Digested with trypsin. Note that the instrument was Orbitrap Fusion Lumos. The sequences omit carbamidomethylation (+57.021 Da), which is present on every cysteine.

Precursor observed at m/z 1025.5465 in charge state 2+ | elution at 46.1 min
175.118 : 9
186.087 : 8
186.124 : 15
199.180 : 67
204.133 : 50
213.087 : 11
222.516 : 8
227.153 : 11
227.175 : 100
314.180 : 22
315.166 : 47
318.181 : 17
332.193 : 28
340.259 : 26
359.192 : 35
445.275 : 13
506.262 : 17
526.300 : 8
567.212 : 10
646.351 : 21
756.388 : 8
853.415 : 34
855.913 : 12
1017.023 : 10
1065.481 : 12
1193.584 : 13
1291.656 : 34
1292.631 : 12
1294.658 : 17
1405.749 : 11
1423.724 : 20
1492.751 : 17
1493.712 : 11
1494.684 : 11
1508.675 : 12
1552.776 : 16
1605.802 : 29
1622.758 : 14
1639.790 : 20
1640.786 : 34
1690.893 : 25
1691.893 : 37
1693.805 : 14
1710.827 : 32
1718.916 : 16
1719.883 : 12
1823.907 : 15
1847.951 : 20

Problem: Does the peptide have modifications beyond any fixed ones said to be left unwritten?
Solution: Modifications to report: none.

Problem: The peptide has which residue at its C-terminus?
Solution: Lysine (K)

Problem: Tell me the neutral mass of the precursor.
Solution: That works out to 2049.078 Da: (m/z − 1.00728) × 2.

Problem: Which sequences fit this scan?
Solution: LLIASEETYRDLSNIQGK - 99%

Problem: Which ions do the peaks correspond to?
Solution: internal-QG (186.087), y2-18 (186.124), a2 (199.180), y2 (204.133), b2 (227.175), y3-18 (314.180), y3-17 (315.166), y3 (332.193), b3 (340.259), y4 (445.275), y6 (646.351), y15(2+) (855.913), precursor-17(2+) (1017.023), b11 (1291.656), y11 (1294.658), y12 (1423.724), y13 (1552.776), b14 (1605.802), y14-17 (1622.758), y14 (1639.790), y14 isotope (1640.786), a15 (1690.893), a15 isotope (1691.893), y15-17 (1693.805), y15 (1710.827), b15 (1718.916), y16 (1823.907)

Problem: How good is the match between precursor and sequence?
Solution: The computed m/z is 1025.5444; the error is therefore +2.1 ppm.

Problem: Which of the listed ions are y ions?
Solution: y2, y3, y4, y6, y11, y12, y13, y14, y15 and y16.

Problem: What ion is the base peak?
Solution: m/z 227.175: b2, the first 2 residues (LL), charge 1+.

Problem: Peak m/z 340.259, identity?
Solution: m/z: 340.259 | Ion: b3 | Description: the first 3 residues (LLI), charge 1+